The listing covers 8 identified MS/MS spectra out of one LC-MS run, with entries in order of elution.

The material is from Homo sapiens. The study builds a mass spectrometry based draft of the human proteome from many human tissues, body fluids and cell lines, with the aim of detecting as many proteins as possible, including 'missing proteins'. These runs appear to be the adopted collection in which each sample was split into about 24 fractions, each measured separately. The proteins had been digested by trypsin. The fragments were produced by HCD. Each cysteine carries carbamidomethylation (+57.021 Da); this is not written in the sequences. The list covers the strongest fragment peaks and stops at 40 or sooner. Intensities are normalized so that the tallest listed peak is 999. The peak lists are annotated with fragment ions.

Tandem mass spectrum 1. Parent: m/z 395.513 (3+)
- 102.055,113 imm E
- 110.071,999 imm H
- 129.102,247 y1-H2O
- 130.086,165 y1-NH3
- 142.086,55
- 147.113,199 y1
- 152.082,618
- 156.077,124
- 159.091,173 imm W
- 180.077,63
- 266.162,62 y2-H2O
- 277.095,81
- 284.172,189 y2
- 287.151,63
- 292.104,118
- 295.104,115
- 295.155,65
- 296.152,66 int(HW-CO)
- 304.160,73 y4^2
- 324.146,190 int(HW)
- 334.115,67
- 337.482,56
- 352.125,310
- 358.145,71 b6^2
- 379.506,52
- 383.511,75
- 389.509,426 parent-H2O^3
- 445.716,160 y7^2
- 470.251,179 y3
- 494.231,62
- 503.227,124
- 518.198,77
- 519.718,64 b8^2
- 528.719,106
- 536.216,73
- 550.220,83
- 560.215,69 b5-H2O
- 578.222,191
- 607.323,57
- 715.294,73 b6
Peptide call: [+43.0058]-HNGPEHWHK, 95%

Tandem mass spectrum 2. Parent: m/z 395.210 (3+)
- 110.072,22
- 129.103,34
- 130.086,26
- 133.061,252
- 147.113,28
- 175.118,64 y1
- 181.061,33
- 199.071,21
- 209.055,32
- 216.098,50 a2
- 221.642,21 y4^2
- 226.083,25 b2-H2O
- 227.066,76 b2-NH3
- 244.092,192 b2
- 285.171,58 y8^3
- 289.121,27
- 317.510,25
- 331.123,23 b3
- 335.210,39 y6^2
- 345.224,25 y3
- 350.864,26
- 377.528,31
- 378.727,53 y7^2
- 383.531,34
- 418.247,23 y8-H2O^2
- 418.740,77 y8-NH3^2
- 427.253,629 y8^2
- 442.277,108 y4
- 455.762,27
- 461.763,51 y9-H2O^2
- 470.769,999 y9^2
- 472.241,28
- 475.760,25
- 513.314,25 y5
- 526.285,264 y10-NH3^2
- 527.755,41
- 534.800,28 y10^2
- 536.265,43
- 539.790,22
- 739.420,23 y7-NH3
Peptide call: DQSPSRAPGLR, 99%

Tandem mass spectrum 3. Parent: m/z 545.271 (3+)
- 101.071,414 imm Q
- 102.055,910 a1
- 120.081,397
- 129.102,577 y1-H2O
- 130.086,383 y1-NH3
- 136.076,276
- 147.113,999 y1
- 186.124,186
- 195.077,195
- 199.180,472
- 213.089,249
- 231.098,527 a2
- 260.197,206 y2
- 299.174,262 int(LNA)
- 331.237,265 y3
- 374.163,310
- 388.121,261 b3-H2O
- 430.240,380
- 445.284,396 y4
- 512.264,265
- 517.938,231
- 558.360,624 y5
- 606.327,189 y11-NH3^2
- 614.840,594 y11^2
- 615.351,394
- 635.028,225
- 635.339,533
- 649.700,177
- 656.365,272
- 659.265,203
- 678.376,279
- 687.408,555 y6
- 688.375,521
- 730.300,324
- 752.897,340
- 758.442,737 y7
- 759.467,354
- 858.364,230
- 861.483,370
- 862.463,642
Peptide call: EEM[+15.9949]DRAQAELNALK, 90%

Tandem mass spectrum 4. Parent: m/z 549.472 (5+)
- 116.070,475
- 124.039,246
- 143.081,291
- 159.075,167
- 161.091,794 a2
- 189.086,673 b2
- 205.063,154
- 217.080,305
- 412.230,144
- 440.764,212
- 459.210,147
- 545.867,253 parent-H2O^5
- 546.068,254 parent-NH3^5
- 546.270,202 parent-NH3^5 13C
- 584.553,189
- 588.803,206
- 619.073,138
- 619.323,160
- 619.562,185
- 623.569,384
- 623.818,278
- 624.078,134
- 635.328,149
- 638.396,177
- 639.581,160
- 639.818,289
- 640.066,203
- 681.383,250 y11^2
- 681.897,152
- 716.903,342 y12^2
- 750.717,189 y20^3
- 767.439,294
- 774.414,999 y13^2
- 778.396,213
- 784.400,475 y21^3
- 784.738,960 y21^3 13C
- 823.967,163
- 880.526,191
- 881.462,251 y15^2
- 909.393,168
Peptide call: STGM[+15.9949]TSRSGTDVDAANLRETFRNLK, 90%

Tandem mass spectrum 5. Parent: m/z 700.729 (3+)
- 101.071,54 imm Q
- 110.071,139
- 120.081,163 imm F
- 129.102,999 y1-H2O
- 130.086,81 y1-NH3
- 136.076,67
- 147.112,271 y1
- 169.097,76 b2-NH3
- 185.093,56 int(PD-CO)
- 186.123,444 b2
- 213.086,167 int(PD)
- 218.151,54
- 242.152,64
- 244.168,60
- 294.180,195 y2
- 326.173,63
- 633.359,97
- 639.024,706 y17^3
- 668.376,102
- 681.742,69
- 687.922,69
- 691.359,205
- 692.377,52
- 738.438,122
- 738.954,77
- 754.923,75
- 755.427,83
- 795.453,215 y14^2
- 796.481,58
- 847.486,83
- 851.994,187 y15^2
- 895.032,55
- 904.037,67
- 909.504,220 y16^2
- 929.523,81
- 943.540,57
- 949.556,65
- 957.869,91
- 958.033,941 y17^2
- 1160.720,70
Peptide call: GKPDLNTTLPIRQTASIFK, 90%

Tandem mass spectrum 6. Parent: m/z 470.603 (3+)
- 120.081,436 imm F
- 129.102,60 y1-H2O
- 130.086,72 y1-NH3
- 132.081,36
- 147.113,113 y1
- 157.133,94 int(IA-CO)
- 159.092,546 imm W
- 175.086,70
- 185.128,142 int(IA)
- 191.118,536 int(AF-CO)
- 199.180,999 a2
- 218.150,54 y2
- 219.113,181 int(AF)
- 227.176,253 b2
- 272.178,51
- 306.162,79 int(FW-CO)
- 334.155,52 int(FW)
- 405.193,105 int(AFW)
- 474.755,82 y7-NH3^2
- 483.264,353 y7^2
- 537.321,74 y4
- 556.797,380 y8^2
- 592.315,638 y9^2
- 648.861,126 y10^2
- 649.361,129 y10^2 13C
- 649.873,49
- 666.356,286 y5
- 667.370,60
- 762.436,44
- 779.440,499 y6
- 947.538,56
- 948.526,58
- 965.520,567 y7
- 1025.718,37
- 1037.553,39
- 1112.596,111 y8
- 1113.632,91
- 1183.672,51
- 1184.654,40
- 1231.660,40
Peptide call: LIAFWLERYAK, 99%

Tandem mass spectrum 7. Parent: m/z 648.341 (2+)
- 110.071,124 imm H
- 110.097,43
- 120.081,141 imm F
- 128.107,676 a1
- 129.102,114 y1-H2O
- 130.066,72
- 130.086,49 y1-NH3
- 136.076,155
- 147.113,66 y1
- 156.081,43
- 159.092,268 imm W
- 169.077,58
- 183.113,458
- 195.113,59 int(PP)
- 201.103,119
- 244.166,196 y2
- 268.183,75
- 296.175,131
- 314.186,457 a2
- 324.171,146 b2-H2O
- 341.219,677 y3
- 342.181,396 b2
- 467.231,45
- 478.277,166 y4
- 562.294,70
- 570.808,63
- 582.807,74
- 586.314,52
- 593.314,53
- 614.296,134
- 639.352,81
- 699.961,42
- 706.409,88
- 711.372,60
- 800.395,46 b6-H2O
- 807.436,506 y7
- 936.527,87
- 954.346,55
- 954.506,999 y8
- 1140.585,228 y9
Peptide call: [+42.0106]-LWFTLDHPPK, 99%

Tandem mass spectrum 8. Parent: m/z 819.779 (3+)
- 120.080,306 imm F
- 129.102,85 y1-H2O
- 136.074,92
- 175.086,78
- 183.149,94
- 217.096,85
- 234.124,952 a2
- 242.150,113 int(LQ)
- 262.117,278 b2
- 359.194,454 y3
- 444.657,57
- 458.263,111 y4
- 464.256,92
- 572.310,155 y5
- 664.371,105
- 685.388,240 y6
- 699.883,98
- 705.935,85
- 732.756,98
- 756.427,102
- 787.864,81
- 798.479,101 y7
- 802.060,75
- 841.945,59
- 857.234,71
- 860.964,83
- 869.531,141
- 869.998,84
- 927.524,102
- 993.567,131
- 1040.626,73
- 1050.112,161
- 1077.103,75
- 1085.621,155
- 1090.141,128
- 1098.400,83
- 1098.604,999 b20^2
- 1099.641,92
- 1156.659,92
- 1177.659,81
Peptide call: NFPLQFGREVLASEAILNVPDK, 90%